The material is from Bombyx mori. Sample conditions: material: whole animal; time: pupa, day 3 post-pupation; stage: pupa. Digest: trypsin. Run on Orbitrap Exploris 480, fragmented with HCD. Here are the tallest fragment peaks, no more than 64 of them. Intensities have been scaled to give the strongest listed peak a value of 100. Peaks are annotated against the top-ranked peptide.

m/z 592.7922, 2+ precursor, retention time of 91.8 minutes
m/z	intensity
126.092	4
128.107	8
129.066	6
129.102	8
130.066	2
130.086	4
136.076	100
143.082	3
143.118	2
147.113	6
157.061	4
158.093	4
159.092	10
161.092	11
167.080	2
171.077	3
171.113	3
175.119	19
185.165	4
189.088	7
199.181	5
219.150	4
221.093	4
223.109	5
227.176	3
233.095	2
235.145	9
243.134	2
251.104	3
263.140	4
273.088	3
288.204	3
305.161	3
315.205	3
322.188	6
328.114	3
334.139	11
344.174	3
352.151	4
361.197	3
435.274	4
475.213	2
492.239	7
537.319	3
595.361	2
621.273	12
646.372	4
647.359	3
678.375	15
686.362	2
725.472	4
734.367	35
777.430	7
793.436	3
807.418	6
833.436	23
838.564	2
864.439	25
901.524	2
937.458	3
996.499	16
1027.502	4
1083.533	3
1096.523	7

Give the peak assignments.
175.119 = y(1) +R; 361.197 = y(2) +W; 492.239 = y(3) +M; 734.367 = y(5) +LE; 833.436 = y(6) +V; 996.499 = y(7) +Y; 1083.533 = y(8) +S; 189.088 = b(2) +TS; 352.151 = b(3) +Y; 158.093 = y(1)-NH3; 344.174 = y(2)-NH3; 475.213 = y(3)-NH3; 171.077 = b(2)-H2O; 334.139 = b(3)-H2O; 161.092 = a(2); 223.109 = SY-CO internal; 235.145 = YV-CO internal; 243.134 = LE internal; 251.104 = SY internal; 263.140 = YV internal; 136.076 = imm Y; 159.092 = imm W

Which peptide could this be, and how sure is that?
TSYVLEMWR
Match probability: 99%

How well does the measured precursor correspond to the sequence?
From the calculated m/z, 592.7921, an error of +0.2 ppm follows.

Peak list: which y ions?
y1, y2, y3, y5, y6, y7 and y8.

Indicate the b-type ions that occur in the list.
b2 and b3.

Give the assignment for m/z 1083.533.
That peak, m/z 1083.533, is y(8): the last 8 residues (SYVLEMWR), charge 1+.